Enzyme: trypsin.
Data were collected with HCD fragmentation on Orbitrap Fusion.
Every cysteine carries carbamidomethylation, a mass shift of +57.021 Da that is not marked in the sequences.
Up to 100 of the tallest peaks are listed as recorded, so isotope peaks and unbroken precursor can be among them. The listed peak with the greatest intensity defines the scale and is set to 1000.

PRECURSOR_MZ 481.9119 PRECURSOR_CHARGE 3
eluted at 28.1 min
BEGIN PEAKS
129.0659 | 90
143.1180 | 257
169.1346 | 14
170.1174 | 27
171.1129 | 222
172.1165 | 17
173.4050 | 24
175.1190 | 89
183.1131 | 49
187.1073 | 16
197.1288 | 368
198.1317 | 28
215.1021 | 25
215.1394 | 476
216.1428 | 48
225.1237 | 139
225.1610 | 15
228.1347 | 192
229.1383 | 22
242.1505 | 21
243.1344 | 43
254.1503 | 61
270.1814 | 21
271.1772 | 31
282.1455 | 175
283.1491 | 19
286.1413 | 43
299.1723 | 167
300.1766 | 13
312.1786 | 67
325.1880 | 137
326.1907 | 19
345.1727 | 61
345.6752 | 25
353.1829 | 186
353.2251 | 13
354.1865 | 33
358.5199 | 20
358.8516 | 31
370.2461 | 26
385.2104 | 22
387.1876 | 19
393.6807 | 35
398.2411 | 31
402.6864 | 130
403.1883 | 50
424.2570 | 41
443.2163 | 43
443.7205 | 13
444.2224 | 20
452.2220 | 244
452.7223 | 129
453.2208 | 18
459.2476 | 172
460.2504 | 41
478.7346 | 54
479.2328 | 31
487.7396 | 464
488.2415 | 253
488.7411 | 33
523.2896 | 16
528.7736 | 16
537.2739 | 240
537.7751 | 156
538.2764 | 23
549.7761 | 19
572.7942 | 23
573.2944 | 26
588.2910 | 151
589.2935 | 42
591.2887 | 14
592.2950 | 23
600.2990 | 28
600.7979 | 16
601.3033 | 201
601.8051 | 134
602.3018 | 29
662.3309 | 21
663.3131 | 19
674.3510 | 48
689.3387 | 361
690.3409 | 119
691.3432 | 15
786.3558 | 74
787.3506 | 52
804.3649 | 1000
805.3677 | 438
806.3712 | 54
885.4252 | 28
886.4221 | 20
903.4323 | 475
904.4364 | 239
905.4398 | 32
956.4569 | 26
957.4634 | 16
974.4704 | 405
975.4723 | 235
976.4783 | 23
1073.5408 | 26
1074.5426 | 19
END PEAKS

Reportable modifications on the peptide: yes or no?
Nope.

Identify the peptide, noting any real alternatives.
1. EIGAVAVDTEFHR - 99%

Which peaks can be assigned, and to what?
175.1190 = y1+, 312.1786 = y2+, 459.2476 = y3+, 588.2910 = y4+, 689.3387 = y5+, 345.1727 = y5++, 804.3649 = y6+, 402.6864 = y6++, 903.4323 = y7+, 452.2220 = y7++, 974.4704 = y8+, 487.7396 = y8++, 1073.5408 = y9+, 537.2739 = y9++, 572.7942 = y10++, 601.3033 = y11++, 243.1344 = b2+, 786.3558 = y6-H2O+, 393.6807 = y6-H2O++, 885.4252 = y7-H2O+, 443.2163 = y7-H2O++, 956.4569 = y8-H2O+, 478.7346 = y8-H2O++, 592.2950 = y11-H2O++, 225.1237 = b2-H2O+, 282.1455 = b3-H2O+, 353.1829 = b4-H2O+, 523.2896 = b6-H2O+, 215.1394 = a2+, 129.0659 = internal GA, 143.1180 = internal IG-CO, 171.1129 = internal IG, 187.1073 = internal VD-CO, 215.1021 = internal VD, 228.1347 = internal GAV, 242.1505 = internal IGA, 270.1814 = internal VAV, 286.1413 = internal AVD, 299.1723 = internal GAVA, 385.2104 = internal VAVD, 387.1876 = internal AVDT, 172.1165 = internal IG iso1, 216.1428 = a2+ iso1, 229.1383 = internal GAV iso1, 283.1491 = b3-H2O+ iso1, 300.1766 = internal GAVA iso1, 345.6752 = y5++ iso1, 354.1865 = b4-H2O+ iso1, 403.1883 = y6++ iso1, 443.7205 = y7-H2O++ iso1, 452.7223 = y7++ iso1, 453.2208 = y7++ iso2, 460.2504 = y3+ iso1, 479.2328 = y8-H2O++ iso1, 488.2415 = y8++ iso1, 488.7411 = y8++ iso2, 537.7751 = y9++ iso1, 538.2764 = y9++ iso2, 573.2944 = y10++ iso1, 589.2935 = y4+ iso1, 601.8051 = y11++ iso1, 602.3018 = y11++ iso2, 690.3409 = y5+ iso1, 691.3432 = y5+ iso2, 805.3677 = y6+ iso1, 806.3712 = y6+ iso2, 886.4221 = y7-H2O+ iso1, 904.4364 = y7+ iso1, 905.4398 = y7+ iso2, 957.4634 = y8-H2O+ iso1, 975.4723 = y8+ iso1, 976.4783 = y8+ iso2, 1074.5426 = y9+ iso1

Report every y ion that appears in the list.
y1, y2, y3, y4, y5, y6, y7, y8, y9, y10 and y11.

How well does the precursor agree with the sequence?
By calculation the m/z is 481.9124, which means an error of -1.1 ppm.